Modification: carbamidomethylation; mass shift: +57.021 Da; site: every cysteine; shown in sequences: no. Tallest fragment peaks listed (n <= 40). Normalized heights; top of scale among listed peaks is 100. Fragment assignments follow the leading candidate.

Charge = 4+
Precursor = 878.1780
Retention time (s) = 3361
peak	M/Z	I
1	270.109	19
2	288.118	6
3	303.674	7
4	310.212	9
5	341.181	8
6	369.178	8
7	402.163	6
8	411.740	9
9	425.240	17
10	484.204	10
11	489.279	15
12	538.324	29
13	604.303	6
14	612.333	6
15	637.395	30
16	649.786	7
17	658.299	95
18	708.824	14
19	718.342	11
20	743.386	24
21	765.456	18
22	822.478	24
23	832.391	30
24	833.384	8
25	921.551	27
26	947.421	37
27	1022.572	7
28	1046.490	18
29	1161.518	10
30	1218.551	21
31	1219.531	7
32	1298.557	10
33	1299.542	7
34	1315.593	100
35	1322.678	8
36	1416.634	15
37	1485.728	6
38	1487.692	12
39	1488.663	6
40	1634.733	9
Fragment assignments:
489.279 → y4
604.303 → y5 +D
718.342 → y6 +N
832.391 → y7 +N
947.421 → y8 +D
1046.490 → y9 +V
1161.518 → y10 +D
1218.551 → y11 +G
1315.593 → y12 +P
658.299 → y12^2
1416.634 → y13 +T
708.824 → y13^2
1487.692 → y14 +A
1634.733 → y15 +F
310.212 → b3 +PIV
425.240 → b4 +D
538.324 → b5 +L
637.395 → b6 +V
765.456 → b7 +Q
822.478 → b8 +G
921.551 → b9 +V
1022.572 → b10 +T
1322.678 → b13 +ADN
1298.557 → y12-NH3
649.786 → y12-NH3^2
270.109 → internal PGD
288.118 → internal TAD
369.178 → internal PGDV
402.163 → internal TADN
484.204 → internal PGDVD
Best match: PIVDLVQGVTADNYFGSVFATPGDVDNNDNSLR
Probability correct: 0.99
Elemental formula: C153H233N41O54 | Mass error: +2.3 ppm | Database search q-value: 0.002 | Precursor neutral mass: 3508.683 Da | Peptide ends: one end was not made by the enzyme | Stretches of unproven order: P1-V3, A11-N13, Y14-V18, N30-R33

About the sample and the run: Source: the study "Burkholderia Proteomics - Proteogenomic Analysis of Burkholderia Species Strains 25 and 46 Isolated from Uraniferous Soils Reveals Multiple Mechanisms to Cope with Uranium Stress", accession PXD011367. Sample origin: Burkholderia sp. H5.7(2011). Experimental condition: strain: SRS-46; genome: SAMN08567954; material: cells; treatment: untreated (no uranium); dose: 0 µM uranium; time: 1 day; medium: 4 M medium with 0.04% yeast extract. The peptides result from digestion with trypsin. Tandem mass spectra were obtained on Q Exactive.